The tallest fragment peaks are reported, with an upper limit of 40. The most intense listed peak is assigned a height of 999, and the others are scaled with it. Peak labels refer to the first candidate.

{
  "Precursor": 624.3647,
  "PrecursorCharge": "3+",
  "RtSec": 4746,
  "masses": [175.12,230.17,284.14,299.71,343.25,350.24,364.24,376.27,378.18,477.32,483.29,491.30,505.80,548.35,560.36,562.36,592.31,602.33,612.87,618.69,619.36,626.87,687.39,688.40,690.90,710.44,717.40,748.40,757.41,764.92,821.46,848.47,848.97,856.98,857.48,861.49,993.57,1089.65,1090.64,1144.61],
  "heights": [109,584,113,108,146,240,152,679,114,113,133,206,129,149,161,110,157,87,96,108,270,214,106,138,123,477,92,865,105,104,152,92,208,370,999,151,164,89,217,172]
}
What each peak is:
376.27,y1 +K[TMT6plex]
491.30,y2 +D
619.36,y3 +Q
748.40,y4 +E
861.49,y5 +I
1144.61,y7 +PW
764.92,y10(2+) +VRE
343.25,b1 +[TMT6plex]-I
299.71,b3(2+) +VR
364.24,b4(2+) +E
505.80,b6(2+) +PW
626.87,b8(2+) +IE
690.90,b9(2+) +Q
602.33,y3-17
710.44,b4-17
993.57,b6-17
618.69,p-17(3+)
284.14,int(PW)
230.17,whole tag
Proposed peptide: [TMT6plex]-IVREPWIEQDK[TMT6plex] [very high]
Elemental formula: C80[13C]8H141N19[15N]2O23; Calculated mass: 1870.0718 Da; Error: +0.2 ppm; Matched intensity: 55%; Backbone bonds with an ion: 8 of 10; Protein match: 4-hydroxyphenylpyruvate dioxygenase (HPD, A0ABI7Z1G3); Location: 117-127; Precursor neutral mass: 1870.072 Da

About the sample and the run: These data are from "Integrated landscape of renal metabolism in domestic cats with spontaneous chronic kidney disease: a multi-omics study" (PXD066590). Biological source: Felis catus. Sample conditions: material: kidney cortex. The proteins had been digested by trypsin. Note that the instrument was Orbitrap Fusion Lumos.